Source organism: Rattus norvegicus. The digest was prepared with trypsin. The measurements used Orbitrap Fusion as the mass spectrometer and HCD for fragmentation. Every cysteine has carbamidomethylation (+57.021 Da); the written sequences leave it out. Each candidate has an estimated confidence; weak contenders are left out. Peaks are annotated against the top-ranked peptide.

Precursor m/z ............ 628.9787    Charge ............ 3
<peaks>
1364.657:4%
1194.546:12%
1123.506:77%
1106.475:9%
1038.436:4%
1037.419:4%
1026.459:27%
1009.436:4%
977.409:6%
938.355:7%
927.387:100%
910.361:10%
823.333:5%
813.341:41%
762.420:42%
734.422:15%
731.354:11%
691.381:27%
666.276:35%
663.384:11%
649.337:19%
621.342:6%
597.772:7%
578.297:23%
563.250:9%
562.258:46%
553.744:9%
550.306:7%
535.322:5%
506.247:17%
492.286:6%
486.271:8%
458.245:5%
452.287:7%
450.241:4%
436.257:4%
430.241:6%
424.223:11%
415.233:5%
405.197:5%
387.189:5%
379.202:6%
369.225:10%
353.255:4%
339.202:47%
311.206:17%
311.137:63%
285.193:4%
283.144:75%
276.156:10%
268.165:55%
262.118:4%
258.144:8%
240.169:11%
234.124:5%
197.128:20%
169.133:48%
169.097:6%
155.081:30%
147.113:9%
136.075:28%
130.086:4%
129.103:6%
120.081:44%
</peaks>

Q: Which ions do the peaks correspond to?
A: 147.113 = y1 +K, 276.156 = y2 +E, 405.197 = y3 +E, 506.247 = y4 +T, 666.276 = y5 +C, 813.341 = y6 +F, 927.387 = y7 +N, 1026.459 = y8 +V, 1123.506 = y9 +P, 562.258 = y9++, 1194.546 = y10 +A, 597.772 = y10++, 1364.657 = y12 +GL, 731.354 = y13++ +P, 311.137 = b2 +FY, 424.223 = b3 +L, 578.297 = b5 +PG, 691.381 = b6 +L, 762.420 = b7 +A, 129.103 = y1-H2O, 130.086 = y1-NH3, 258.144 = y2-H2O, 387.189 = y3-H2O, 910.361 = y7-NH3, 1009.436 = y8-NH3, 1106.475 = y9-NH3, 553.744 = y9-NH3++, 283.144 = a2, 550.306 = a5, 663.384 = a6, 734.422 = a7, 155.081 = internal-PG, 169.097 = internal-AP, 169.133 = internal-PV-CO, 197.128 = internal-PV, 234.124 = internal-NF-CO, 262.118 = internal-NF, 268.165 = internal-LPG, 339.202 = internal-PGLA, 436.257 = internal-PGLAP, 535.322 = internal-PGLAPV, 120.081 = imm. F, 136.075 = imm. Y

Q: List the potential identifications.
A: {"FYLPGLAPVNFCTEEK": "almost certain"}

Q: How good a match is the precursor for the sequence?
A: The error is +0.8 ppm relative to the theoretical m/z of 628.9782.